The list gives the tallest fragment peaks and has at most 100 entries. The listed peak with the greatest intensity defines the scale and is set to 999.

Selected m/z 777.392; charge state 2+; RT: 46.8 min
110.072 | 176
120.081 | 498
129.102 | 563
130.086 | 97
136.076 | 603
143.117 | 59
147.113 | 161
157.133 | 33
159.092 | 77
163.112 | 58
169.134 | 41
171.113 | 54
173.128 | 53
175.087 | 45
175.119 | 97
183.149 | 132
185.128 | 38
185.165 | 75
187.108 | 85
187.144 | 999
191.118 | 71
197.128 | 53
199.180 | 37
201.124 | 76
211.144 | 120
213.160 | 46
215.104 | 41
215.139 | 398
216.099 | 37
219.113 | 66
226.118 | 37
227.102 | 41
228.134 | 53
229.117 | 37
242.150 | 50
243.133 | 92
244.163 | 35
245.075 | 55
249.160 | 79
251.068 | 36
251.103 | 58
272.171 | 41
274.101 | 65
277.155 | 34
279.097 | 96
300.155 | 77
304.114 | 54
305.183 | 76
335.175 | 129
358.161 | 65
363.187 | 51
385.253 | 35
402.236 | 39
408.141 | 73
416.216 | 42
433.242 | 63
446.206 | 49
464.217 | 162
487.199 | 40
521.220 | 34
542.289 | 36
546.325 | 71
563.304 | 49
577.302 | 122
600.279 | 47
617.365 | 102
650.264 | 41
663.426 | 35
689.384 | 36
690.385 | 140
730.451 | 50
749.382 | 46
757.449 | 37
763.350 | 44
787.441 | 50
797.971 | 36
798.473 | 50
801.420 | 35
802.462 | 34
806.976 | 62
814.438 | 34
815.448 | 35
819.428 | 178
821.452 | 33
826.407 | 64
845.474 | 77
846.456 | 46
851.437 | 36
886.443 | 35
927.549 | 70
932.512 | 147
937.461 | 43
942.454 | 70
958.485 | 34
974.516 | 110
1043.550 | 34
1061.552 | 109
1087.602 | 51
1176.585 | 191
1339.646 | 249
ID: TLYDELELIEGMK
Certainty: 0.99
Mods: none
Molecular formula: C69H112N14O24S
Calculated mass: 1552.7695 Da
Bonds covered: 10 of 12
Neutral mass: 1552.769 Da
Matched peaks:
- y1-H2O, 129.102
- y1-NH3, 130.086
- imm. Y, 136.076
- y1, 147.113
- a2, 187.144
- b2-H2O, 197.128
- b2, 215.139
- int EL, 243.133
- int DE, 245.075
- int LY-CO, 249.160
- int YD-CO, 251.103
- int LY, 277.155
- int YD, 279.097
- int IEG, 300.155
- y3, 335.175
- int DEL, 358.161
- int YDE, 408.141
- y4-H2O, 446.206
- y4, 464.217
- int LYDE, 521.220
- y5, 577.302
- y6, 690.385
- y7-H2O, 801.420
- y7, 819.428
- y8, 932.512
- y9-H2O, 1043.550
- y9, 1061.552
- y10, 1176.585
- y11, 1339.646

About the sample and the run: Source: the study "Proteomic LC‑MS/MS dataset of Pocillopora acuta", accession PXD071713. The sample originates from Pocillopora acuta. Recorded for this sample: material: whole larvae (pool of 10); time: stage 4 settler. Cleavage enzyme: trypsin. Peptides were fragmented with HCD and the spectra were recorded on Q Exactive HF.